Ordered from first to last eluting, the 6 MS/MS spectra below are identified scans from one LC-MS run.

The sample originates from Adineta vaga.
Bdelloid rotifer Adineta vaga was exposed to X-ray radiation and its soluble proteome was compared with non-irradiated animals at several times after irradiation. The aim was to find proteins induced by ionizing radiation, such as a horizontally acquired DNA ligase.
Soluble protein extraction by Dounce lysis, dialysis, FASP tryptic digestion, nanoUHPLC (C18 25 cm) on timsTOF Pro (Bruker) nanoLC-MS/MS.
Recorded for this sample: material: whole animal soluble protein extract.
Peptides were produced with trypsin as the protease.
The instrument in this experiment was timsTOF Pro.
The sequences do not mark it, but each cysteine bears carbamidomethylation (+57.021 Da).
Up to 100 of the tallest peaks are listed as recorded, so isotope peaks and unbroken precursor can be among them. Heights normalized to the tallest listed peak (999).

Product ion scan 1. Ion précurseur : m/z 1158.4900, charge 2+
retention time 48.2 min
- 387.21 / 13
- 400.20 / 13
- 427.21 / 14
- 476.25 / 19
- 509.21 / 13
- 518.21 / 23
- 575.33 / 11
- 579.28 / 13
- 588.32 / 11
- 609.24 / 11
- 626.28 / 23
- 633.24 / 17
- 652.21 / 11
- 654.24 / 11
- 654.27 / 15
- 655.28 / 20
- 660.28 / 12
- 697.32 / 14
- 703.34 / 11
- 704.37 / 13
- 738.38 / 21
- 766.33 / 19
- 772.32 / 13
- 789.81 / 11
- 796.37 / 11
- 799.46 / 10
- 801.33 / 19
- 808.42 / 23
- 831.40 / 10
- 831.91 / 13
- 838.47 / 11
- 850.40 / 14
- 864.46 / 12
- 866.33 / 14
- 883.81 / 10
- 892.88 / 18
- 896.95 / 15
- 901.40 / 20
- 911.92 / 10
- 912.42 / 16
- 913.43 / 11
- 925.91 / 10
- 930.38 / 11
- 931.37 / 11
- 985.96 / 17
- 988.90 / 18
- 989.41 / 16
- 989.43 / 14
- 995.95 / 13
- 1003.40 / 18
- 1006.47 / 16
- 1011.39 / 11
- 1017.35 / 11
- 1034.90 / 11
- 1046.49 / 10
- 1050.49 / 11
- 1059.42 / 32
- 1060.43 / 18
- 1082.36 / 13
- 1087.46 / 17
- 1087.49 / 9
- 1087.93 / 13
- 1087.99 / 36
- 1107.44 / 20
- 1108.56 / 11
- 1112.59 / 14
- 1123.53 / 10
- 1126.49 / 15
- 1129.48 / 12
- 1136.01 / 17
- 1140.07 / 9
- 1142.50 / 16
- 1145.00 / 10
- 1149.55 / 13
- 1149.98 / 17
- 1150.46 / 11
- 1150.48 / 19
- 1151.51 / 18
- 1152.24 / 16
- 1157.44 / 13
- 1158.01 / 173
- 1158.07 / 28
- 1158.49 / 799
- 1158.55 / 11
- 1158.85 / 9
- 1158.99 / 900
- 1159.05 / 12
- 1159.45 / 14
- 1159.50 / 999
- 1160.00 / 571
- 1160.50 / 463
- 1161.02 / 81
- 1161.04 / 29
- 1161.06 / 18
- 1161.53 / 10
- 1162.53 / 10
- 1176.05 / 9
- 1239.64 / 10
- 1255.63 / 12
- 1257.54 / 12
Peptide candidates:
#1 VCEQHFEEPCFDYVGNGTK 90%
Precursor error: +1.4 ppm; Backbone bonds with an ion: 6 of 18; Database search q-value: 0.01
Peak identities: 1159.50 -> precursor^2+ 2nd isotope, 1158.99 -> precursor^2+ isotope, 1158.49 -> precursor^2+, 1160.00 -> precursor^2+ 3rd isotope, 1059.42 -> b8, 626.28 -> a5, 738.38 -> y7, 476.25 -> y5, 1150.48 -> precursor-NH3^2+ isotope, 1060.43 -> b8 isotope, 1149.98 -> precursor-NH3^2+, 1142.50 -> y10-H2O, 654.27 -> b5, 789.81 -> b12^2+, 930.38 -> b7, 1034.90 -> b17^2+

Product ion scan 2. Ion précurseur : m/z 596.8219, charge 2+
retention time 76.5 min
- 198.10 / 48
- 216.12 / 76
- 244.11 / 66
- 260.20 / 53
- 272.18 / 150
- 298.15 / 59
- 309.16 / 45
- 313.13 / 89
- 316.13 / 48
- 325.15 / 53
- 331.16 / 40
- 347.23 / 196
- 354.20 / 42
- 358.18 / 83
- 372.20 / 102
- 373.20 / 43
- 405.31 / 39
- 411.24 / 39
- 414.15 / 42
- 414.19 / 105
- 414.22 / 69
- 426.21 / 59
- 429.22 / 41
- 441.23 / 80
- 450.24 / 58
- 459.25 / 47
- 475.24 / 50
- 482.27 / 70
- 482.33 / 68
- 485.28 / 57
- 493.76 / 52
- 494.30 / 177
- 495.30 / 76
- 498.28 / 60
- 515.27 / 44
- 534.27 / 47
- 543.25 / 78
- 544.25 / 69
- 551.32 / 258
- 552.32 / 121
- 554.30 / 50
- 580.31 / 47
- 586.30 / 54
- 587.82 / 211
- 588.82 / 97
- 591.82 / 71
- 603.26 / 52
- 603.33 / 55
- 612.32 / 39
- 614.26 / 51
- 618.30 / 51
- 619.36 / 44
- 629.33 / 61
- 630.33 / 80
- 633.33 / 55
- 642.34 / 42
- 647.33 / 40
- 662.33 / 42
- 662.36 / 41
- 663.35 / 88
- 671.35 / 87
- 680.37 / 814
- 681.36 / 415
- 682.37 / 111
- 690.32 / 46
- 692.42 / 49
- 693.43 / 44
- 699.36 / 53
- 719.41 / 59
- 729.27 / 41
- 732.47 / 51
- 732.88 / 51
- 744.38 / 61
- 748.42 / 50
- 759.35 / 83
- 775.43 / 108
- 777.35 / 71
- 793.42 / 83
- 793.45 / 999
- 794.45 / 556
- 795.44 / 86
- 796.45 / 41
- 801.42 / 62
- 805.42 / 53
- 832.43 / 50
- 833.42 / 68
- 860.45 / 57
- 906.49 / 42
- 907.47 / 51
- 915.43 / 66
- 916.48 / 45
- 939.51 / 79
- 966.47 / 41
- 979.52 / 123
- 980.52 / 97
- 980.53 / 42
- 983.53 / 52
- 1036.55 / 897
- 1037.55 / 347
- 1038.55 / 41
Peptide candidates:
#1 GVGWLEGFSLK 99%
Precursor error: +0.4 ppm; Backbone bonds with an ion: 8 of 10; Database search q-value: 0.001
Peak identities: 793.45 -> y7, 1036.55 -> y9, 680.37 -> y6, 794.45 -> y7 isotope, 1037.55 -> y9 isotope, 551.32 -> y5, 587.82 -> precursor-H2O^2+, 347.23 -> y3, 494.30 -> y4, 979.52 -> y8, 552.32 -> y5 isotope, 775.43 -> y7-H2O, 980.52 -> y8 isotope, 216.12 -> internal-GW-CO, 495.30 -> y4 isotope, 244.11 -> internal-GW, 915.43 -> b9-H2O, 260.20 -> y2, 699.36 -> b7, 429.22 -> internal-WLE, 662.36 -> y6-H2O, 1038.55 -> y9 2nd isotope

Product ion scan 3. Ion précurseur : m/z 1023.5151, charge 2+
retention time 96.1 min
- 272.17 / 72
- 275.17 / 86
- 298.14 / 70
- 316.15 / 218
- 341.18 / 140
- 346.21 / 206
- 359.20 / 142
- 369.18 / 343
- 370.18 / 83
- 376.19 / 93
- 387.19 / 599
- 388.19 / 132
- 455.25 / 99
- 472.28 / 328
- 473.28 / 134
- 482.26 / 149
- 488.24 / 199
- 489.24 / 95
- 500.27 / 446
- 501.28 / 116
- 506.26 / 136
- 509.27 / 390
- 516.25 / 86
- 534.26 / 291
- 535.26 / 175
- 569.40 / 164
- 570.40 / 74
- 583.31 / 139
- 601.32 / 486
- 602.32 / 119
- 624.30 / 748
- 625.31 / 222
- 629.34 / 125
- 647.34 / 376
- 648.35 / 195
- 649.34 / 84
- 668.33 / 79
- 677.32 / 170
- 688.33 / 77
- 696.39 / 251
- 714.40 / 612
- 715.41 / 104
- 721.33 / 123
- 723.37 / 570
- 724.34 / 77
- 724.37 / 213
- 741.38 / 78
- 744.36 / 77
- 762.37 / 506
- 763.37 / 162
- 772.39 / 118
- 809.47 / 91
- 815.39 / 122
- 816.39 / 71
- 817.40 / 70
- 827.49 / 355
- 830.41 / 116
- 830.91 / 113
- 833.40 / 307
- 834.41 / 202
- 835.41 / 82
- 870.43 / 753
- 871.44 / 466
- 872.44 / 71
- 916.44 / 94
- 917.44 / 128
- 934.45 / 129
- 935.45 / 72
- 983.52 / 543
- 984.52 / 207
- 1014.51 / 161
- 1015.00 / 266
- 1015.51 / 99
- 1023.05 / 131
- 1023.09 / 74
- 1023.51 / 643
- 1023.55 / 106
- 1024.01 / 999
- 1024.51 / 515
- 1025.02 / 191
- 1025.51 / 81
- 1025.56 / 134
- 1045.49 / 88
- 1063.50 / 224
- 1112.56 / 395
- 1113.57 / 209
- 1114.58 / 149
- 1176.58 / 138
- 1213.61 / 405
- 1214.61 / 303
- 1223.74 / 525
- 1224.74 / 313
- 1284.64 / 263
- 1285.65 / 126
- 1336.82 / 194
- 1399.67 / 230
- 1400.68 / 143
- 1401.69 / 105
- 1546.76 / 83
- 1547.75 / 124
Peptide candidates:
#1 LDSALFDATELFVDYAQK 99%
Precursor error: +8.0 ppm; Backbone bonds with an ion: 14 of 17; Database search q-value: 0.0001
Peak identities: 1024.01 -> precursor^2+ isotope, 870.43 -> y7, 624.30 -> y5, 1023.51 -> precursor^2+, 387.19 -> b4, 723.37 -> y6, 983.52 -> y8, 1024.51 -> precursor^2+ 2nd isotope, 762.37 -> b7, 871.44 -> y7 isotope, 500.27 -> b5, 1213.61 -> y10, 1112.56 -> y9, 509.27 -> y4, 647.34 -> b6, 369.18 -> b4-H2O, 472.28 -> a5, 833.40 -> b8, 1214.61 -> y10 isotope, 1015.00 -> precursor-NH3^2+, 1284.64 -> y11, 1399.67 -> y12, 1063.50 -> b10, 625.31 -> y5 isotope, 316.15 -> b3, 724.37 -> y6 isotope, 1113.57 -> y9 isotope, 984.52 -> y8 isotope, 346.21 -> y3, 834.41 -> b8 isotope, 1025.02 -> precursor^2+ 3rd isotope, 763.37 -> b7 isotope, 1014.51 -> precursor-H2O^2+, 482.26 -> b5-H2O, 1114.58 -> y9 2nd isotope, 1400.68 -> y12 isotope, 1176.58 -> b11, 473.28 -> a5 isotope, 388.19 -> b4 isotope, 934.45 -> b9, 1285.65 -> y11 isotope, 629.34 -> b6-H2O, 1547.75 -> y13 isotope, 815.39 -> b8-H2O, 830.41 -> y14^2+, 501.28 -> b5 isotope, 830.91 -> y14^2+ isotope, 1401.69 -> y12 2nd isotope, 1015.51 -> precursor-NH3^2+ isotope, 916.44 -> b9-H2O, 376.19 -> internal-LFD, 1045.49 -> b10-H2O, 275.17 -> y2, 1546.76 -> y13, 835.41 -> b8 2nd isotope, 744.36 -> b7-H2O, 935.45 -> b9 isotope, 816.39 -> b8-H2O isotope, 872.44 -> y7 2nd isotope, 298.14 -> b3-H2O, 817.40 -> b8-H2O 2nd isotope

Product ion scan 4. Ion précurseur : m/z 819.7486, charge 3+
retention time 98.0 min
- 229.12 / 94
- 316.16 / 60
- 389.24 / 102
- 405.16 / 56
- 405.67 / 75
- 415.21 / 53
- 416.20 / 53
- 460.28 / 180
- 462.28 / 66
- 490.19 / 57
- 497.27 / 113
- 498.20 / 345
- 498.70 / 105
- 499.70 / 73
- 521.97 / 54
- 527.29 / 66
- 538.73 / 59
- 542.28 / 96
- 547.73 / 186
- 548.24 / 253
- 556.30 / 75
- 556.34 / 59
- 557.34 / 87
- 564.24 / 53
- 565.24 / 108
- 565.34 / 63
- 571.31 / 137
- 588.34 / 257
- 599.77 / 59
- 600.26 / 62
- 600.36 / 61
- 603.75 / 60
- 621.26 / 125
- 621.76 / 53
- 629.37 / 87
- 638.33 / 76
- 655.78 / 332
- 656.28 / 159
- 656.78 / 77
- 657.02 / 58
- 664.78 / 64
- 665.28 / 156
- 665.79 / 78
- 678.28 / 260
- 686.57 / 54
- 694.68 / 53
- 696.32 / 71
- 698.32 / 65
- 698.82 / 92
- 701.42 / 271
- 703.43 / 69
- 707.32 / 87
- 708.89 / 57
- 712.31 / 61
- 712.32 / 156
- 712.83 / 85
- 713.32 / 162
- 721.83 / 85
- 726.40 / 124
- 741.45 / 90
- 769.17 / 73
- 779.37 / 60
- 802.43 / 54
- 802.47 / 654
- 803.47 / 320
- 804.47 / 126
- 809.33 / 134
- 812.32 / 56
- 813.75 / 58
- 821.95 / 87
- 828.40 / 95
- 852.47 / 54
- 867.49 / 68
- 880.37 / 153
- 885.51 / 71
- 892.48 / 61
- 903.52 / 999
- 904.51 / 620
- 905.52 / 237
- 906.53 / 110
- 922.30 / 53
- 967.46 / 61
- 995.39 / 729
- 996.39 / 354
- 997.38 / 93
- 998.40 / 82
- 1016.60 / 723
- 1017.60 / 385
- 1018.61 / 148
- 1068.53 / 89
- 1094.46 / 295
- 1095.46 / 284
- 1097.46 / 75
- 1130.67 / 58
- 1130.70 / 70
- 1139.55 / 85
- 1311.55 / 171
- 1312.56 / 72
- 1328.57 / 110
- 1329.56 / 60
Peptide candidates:
#1 ERYDNMADVFSIITTLQALEK 99%
Precursor error: -0.7 ppm; Backbone bonds with an ion: 15 of 20; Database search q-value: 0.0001
Peak identities: 903.52 -> y8, 995.39 -> b8, 1016.60 -> y9, 802.47 -> y7, 904.51 -> y8 isotope, 1017.60 -> y9 isotope, 996.39 -> b8 isotope, 498.20 -> b8^2+, 655.78 -> b11-H2O^2+, 803.47 -> y7 isotope, 1094.46 -> b9, 1095.46 -> b9 isotope, 701.42 -> y6, 678.28 -> b5, 588.34 -> y5, 548.24 -> b9^2+ isotope, 905.52 -> y8 2nd isotope, 547.73 -> b9^2+, 460.28 -> y4, 1311.55 -> b11-NH3, 656.28 -> b11-H2O^2+ isotope, 712.32 -> b12-H2O^2+, 880.37 -> b7, 1018.61 -> y9 2nd isotope, 571.31 -> y5-NH3, 809.33 -> b6, 621.26 -> b10^2+, 906.53 -> y8 3rd isotope, 1328.57 -> b11, 498.70 -> b8^2+ isotope, 389.24 -> y3, 828.40 -> b14^2+, 712.83 -> b12-H2O^2+ isotope, 656.78 -> b11-H2O^2+ 2nd isotope, 1312.56 -> b11-NH3 isotope, 885.51 -> y8-H2O, 664.78 -> b11^2+, 565.34 -> y10^2+, 1329.56 -> b11 isotope, 538.73 -> b9-H2O^2+, 556.34 -> y10-H2O^2+, 813.75 -> precursor-H2O^3+, 405.16 -> b6^2+, 621.76 -> b10^2+ isotope, 564.24 -> b4

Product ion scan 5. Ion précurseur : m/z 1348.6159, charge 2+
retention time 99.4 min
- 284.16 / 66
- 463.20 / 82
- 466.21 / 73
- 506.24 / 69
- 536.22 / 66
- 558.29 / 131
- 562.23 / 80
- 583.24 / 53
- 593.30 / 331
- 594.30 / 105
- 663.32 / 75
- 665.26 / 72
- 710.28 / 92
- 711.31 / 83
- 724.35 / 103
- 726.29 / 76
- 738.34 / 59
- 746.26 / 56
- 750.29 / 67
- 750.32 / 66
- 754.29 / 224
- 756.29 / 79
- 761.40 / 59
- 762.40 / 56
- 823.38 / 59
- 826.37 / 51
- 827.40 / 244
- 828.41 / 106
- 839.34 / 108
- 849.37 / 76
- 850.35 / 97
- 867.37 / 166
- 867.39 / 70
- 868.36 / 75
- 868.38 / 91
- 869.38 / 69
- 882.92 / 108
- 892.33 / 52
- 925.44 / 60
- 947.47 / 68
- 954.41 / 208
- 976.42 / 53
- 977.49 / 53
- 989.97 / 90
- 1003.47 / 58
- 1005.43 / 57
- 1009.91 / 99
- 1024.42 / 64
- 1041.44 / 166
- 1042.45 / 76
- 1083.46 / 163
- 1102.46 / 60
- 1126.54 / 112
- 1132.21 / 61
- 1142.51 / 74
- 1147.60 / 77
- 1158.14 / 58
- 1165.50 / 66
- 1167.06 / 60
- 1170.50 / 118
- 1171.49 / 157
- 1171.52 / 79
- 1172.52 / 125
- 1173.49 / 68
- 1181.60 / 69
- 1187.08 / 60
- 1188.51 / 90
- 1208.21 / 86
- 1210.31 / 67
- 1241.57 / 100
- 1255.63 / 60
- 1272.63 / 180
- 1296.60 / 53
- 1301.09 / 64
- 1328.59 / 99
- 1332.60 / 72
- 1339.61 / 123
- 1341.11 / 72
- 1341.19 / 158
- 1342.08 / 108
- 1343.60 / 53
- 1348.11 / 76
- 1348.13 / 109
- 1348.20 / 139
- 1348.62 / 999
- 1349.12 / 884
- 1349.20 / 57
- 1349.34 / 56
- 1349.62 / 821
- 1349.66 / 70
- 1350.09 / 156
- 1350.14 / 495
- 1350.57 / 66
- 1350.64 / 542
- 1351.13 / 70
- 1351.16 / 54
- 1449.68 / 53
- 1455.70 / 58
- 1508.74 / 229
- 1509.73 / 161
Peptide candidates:
#1 SMFQEMLSSFPGIDEAVSFSEVMK 90%
Precursor error: -1.7 ppm; Backbone bonds with an ion: 9 of 23; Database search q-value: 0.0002
Peak identities: 1348.62 -> precursor^2+, 1349.12 -> precursor^2+ isotope, 1349.62 -> precursor^2+ 2nd isotope, 1350.14 -> precursor^2+ 3rd isotope, 593.30 -> y5, 827.40 -> y7, 1508.74 -> y14, 754.29 -> b6, 954.41 -> b8, 1041.44 -> b9, 867.37 -> b7, 1509.73 -> y14 isotope, 1171.49 -> b10-NH3, 1339.61 -> precursor-H2O^2+, 1170.50 -> b10-H2O, 1126.54 -> y10, 594.30 -> y5 isotope, 1241.57 -> y11, 850.35 -> b7-NH3, 1188.51 -> b10, 726.29 -> a6, 849.37 -> b7-H2O, 1042.45 -> b9 isotope, 868.36 -> b7 isotope, 536.22 -> internal-MFQE, 1296.60 -> y23-NH3^2+

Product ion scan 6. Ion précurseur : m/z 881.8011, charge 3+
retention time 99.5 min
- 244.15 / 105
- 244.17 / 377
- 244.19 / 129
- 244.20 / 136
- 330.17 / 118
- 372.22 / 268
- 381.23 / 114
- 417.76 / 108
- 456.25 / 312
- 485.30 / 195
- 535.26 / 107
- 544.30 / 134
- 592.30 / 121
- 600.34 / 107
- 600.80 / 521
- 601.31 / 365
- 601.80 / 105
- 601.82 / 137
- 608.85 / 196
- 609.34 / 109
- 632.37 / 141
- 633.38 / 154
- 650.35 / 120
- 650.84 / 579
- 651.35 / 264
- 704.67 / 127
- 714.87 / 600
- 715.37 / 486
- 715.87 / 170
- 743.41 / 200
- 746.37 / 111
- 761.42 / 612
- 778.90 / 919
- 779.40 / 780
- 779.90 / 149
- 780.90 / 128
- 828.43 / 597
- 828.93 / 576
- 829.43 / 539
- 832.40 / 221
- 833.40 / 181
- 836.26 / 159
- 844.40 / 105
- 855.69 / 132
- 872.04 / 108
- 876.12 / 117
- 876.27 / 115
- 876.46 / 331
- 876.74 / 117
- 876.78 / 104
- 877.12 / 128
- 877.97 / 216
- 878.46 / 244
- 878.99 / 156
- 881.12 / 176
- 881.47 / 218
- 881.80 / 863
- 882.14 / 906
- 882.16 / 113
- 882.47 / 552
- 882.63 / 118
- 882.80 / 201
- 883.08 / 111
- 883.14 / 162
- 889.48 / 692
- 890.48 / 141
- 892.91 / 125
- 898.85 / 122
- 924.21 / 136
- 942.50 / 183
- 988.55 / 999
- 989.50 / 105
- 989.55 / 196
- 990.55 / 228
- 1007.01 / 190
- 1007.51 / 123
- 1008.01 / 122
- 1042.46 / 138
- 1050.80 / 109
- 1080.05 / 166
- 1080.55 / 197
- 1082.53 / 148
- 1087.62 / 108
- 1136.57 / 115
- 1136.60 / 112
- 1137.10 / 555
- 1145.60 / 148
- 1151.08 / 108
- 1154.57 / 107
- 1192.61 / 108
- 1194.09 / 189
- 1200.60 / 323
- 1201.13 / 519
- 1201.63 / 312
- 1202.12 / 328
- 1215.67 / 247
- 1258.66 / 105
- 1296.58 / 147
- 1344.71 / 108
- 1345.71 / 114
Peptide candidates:
#1 KQTKDELDELVEQVVQEFLQPK 99%
Precursor error: +0.4 ppm; Backbone bonds with an ion: 11 of 21; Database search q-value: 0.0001
Peak identities: 988.55 -> y8, 778.90 -> b13^2+, 882.14 -> precursor^3+ isotope, 881.80 -> precursor^3+, 779.40 -> b13^2+ isotope, 889.48 -> y7, 761.42 -> y6, 714.87 -> b12^2+, 828.43 -> b14^2+, 828.93 -> b14^2+ isotope, 882.47 -> precursor^3+ 2nd isotope, 829.43 -> b14^2+ 2nd isotope, 600.80 -> b10^2+, 715.37 -> b12^2+ isotope, 244.17 -> y2, 876.46 -> precursor-NH3^3+ isotope, 1200.60 -> b10, 456.25 -> internal-VEQV, 372.22 -> y3, 1215.67 -> y10, 878.46 -> b15^2+ isotope, 990.55 -> y8 2nd isotope, 877.97 -> b15^2+, 743.41 -> y6-H2O, 1080.55 -> b18^2+ isotope, 989.55 -> y8 isotope, 485.30 -> y4, 715.87 -> b12^2+ 2nd isotope, 1080.05 -> b18^2+, 779.90 -> b13^2+ 2nd isotope, 632.37 -> y5, 890.48 -> y7 isotope, 544.30 -> y9^2+, 592.30 -> b10-NH3^2+, 650.35 -> b11^2+, 876.12 -> precursor-NH3^3+, 1345.71 -> y11 isotope, 1136.60 -> b19^2+, 1087.62 -> y9, 1344.71 -> y11, 535.26 -> b9-H2O^2+